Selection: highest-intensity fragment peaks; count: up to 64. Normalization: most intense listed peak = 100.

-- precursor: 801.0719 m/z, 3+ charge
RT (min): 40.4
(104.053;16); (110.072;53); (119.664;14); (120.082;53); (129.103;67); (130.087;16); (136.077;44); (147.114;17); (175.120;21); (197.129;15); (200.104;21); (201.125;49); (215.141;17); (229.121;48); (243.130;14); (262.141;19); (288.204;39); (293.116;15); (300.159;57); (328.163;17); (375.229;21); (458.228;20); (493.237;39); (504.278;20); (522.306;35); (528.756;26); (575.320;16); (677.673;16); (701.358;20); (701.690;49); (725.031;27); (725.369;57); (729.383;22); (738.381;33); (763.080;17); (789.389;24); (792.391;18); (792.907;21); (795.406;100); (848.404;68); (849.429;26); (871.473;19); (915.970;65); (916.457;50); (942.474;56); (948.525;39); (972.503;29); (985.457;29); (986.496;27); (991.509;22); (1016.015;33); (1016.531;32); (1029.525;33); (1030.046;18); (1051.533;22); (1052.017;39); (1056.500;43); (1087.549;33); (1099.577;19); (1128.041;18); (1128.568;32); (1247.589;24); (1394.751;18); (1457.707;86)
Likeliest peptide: DLAASLGKDVEFVAHGGETELDK
Conf.: near certain, 99%
PTMs: none; Chemical formula: C104H165N27O38; Precursor mass error: +5.4 ppm; Bonds covered: 14 of 22; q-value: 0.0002; Residues the ladder does not order: D1-L2, G7-D9, V10-E11, F12-V13, G16-T19
Peak assignments:
- 795.406: precursor-NH3+++
- 848.404: y8
- 129.103: y1-H2O
- 915.970: y17++
- 300.159: b3
- 110.072: immonium H
- 120.082: immonium F
- 201.125: a2
- 229.121: b2
- 1056.500: y10
- 493.237: y9++
- 1016.015: y19++
- 985.457: y9
- 972.503: y18++
- 528.756: y10++
- 1051.533: y20++
- 375.229: y3
- 458.228: b5
- 701.358: y20+++
- 504.278: y4
- 871.473: b9
- 262.141: y2
- 1099.577: b11
- 1128.041: b22++
- 147.114: y1
- 130.087: y1-NH3

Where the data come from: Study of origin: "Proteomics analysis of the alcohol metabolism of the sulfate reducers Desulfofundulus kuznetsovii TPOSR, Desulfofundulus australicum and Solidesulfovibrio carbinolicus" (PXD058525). Experimental condition: material: cells; genotype: wild type; treatment: electron donor: methanol; dose: 20 mM; medium: sulfate basal medium with cobalt and vitamin B12; time: mid-exponential phase. Digestion protease: trypsin. MS2 spectra: HCD, acquired on Orbitrap Exploris 480.